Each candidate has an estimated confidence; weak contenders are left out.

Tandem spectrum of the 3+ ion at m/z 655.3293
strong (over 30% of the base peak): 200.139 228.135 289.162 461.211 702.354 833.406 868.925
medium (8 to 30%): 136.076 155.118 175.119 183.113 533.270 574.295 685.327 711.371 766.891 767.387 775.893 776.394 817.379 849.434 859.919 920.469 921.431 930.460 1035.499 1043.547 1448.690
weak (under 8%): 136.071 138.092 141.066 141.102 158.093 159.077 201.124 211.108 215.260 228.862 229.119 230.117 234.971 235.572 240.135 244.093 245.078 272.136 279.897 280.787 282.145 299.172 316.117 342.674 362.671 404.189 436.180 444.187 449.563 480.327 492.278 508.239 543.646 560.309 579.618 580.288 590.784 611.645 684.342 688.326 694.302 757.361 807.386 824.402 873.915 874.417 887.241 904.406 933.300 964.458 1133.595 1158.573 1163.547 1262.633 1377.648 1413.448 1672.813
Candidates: {"NLADEIKDLLDQLGDGGR with a sodium ion in place of a proton (+21.982 Da) (unlocalised)": "90%"}
Precursor neutral mass: 1962.966 Da
Assignments:
- 158.093: y1-NH3
- 175.119: y1
- 200.139: a2
- 201.124: internal-LD-CO
- 211.108: b2-NH3
- 228.135: b2
- 229.119: internal-LD
- 244.093: internal-DQ
- 245.078: internal-DE
- 272.136: y3-NH3
- 282.145: b3-NH3
- 289.162: y3
- 299.172: b3
- 316.117: internal-ADE
- 342.674: y7-H2O²⁺
- 404.189: y4
- 444.187: y5-NH3
- 461.211: y5
- 492.278: internal-IKD(+21.98)L
- 508.239: internal-EIKD(+21.98)
- 574.295: y6
- 579.618: y16³⁺
- 590.784: y11²⁺
- 684.342: y7-H2O
- 685.327: y7-NH3
- 702.354: y7
- 711.371: y13²⁺
- 766.891: y14-H2O²⁺
- 767.387: b7-NH3
- 775.893: y14²⁺
- 776.394: y14²⁺ 13C
- 817.379: y8
- 824.402: y15-H2O²⁺
- 833.406: y15²⁺
- 859.919: y16-H2O²⁺
- 868.925: y16²⁺
- 904.406: b8-NH3
- 921.431: b8
- 930.460: y9
- 1043.547: y10
- 1262.633: b11

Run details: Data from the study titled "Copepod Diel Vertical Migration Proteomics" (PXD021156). Sample conditions: organism: Pleuromamma xiphias; material: whole body (single copepod); setting: open ocean, subtropical Atlantic, plankton tow. Protease used: trypsin. The mass spectrometer used was Q Exactive, with HCD as the fragmentation method.